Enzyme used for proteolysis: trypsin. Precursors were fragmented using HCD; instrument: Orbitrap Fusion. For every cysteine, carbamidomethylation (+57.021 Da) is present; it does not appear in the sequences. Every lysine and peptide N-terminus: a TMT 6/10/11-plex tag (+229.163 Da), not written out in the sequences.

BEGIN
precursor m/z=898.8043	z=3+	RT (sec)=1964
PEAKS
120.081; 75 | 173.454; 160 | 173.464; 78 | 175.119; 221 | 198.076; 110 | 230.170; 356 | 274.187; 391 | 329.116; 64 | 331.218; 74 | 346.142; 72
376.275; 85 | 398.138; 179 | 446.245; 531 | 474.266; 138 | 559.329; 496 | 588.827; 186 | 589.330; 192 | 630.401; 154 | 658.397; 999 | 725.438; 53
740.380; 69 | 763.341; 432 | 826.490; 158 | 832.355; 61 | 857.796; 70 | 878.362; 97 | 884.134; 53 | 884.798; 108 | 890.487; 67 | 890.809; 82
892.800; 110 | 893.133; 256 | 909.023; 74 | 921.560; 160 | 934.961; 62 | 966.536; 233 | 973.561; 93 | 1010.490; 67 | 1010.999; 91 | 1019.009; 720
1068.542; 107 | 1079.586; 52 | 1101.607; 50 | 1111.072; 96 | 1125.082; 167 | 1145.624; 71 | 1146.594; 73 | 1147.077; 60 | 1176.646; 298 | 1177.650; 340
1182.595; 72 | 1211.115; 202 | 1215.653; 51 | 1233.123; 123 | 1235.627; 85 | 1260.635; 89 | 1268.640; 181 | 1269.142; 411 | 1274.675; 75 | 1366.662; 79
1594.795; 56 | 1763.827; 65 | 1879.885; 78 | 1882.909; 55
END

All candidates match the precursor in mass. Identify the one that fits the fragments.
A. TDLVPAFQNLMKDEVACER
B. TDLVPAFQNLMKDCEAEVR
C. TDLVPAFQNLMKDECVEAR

Option B, TDLVPAFQNLMKDCEAEVR. Matched b and y ion counts: 22 for A, 27 for B and 24 for C.

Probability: 99%
Fragment annotation:
658.397  b(4)
1019.009  y(15)++
446.245  b(2)
559.329  b(3)
763.341  y(6)
274.187  y(2)
230.170  tag ion
893.133  parent-NH3+++
966.536  b(13)++
175.119  y(1)
1211.115  b(17)++
1125.082  y(17)++
826.490  b(6)
630.401  a(4)
474.266  y(4)
892.800  parent-H2O+++
1068.542  y(16)++
878.362  y(7)
1111.072  b(15)++
973.561  b(7)
1010.999  y(15)-NH3++ 13C
1260.635  b(18)++
1235.627  y(8)
1366.662  y(9)
120.081  imm. F
909.023  b(12)++
331.218  b(1)
1146.594  b(16)++
1182.595  y(18)++
740.380  y(10)++
1010.490  y(15)-NH3++
934.961  y(13)++
1215.653  b(9)
1101.607  b(8)